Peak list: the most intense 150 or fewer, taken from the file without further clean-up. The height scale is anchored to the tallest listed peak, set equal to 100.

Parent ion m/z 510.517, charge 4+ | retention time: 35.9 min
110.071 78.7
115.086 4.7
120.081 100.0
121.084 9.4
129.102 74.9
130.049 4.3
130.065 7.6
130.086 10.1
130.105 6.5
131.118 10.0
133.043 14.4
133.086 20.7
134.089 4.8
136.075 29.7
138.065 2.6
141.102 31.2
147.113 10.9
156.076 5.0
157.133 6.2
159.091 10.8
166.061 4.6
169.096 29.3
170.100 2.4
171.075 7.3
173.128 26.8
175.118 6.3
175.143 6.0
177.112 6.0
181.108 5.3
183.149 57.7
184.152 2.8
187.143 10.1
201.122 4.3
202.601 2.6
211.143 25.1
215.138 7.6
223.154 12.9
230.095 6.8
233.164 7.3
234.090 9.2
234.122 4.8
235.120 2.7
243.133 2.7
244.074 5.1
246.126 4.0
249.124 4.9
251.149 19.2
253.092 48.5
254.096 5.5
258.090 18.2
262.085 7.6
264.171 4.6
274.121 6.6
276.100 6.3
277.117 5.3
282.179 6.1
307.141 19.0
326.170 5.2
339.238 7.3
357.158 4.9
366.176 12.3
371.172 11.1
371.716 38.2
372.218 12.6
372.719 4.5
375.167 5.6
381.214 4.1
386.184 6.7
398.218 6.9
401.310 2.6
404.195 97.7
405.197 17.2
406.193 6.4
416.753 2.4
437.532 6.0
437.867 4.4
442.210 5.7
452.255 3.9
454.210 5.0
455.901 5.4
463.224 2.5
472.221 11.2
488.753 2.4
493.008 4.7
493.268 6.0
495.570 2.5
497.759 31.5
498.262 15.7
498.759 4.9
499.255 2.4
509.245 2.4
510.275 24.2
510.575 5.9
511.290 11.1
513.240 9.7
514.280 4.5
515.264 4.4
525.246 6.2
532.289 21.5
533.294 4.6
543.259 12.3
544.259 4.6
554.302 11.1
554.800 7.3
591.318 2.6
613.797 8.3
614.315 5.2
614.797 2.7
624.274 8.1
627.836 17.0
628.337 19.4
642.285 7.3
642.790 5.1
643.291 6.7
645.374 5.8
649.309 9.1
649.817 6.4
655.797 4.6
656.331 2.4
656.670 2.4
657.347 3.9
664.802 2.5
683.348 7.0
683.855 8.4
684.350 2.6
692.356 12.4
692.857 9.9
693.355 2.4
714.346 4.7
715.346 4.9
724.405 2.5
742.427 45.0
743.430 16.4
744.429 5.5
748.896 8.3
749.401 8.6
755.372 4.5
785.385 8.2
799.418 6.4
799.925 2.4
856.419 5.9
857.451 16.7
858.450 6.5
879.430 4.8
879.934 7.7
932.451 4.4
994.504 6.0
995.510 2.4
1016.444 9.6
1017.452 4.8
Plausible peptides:
1. APIC(+57.02)TLEFLHDPIKPC(+57.02)K | 99%
Modified residues: carbamidomethylation on C4 and carbamidomethylation on C16
Theoretical neutral mass: 2038.0380 Da
Order not fixed by the main ion series: A1-P2
Ion assignments: y1 (147.11), y2 (307.14), y3 (404.20), y3²⁺ (202.60), y4 (532.29), y5 (645.37), y6 (742.43), y6²⁺ (371.72), y7 (857.45), y8 (994.50), y8²⁺ (497.76), y9²⁺ (554.30), y10²⁺ (627.84), y11²⁺ (692.36), y12²⁺ (748.90), y13²⁺ (799.42), y14²⁺ (879.43), b2 (169.10), b3 (282.18), b4 (442.21), b5 (543.26), b6 (656.33), b7 (785.39), b8 (932.45), b11²⁺ (649.31), y1-H2O (129.10), y1-NH3 (130.09), y3-H2O (386.18), y4-H2O (514.28), y4-NH3 (515.26), y5-NH3 (628.34), y8-H2O²⁺ (488.75), y11-H2O²⁺ (683.35), b3-H2O (264.17), b5-H2O (525.25), a2 (141.10), int PI-CO (183.15), int TL-CO (187.14), int PI (211.14), int TL (215.14), int LH-CO (223.15), int PC(+57.02)-CO (230.10), int C(+57.02)T-CO (234.09), int LE (243.13), int C(+57.02)T-H2O (244.07), int IC(+57.02)-CO (246.13), int EF-CO (249.12), int LH (251.15), int HD (253.09), int PC(+57.02) (258.09), int C(+57.02)T (262.09), int IC(+57.02) (274.12), int EF (277.12), int DPI (326.17), int PIK (339.24), int IC(+57.02)T-H2O (357.16), int LHD (366.18), int PIC(+57.02) (371.17), int IC(+57.02)T (375.17), int FLH (398.22), int PIC(+57.02)T (472.22), int FLHD (513.24), int PIC(+57.02)TLE (714.35), immonium H (110.07), immonium F (120.08), immonium C(cam) (133.04), immonium F+i (121.08), b2+i (170.10), int PI-CO+i (184.15), int HD+i (254.10), y6²⁺+i (372.22), y6²⁺+2i (372.72), y3+i (405.20), y8²⁺+i (498.26), y8²⁺+2i (498.76), y4+i (533.29), b5+i (544.26), y9²⁺+i (554.80), y11-H2O²⁺+i (683.86), y11²⁺+i (692.86), y11²⁺+2i (693.36), y6+i (743.43), y6+2i (744.43), y12²⁺+i (749.40), y13²⁺+i (799.93), y7+i (858.45), y14²⁺+i (879.93), y8+i (995.51)

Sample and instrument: The sample originates from Homo sapiens. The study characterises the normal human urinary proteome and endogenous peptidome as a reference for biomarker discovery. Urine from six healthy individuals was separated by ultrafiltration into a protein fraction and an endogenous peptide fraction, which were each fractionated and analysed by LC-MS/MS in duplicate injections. MS/MS fragmentation: HCD.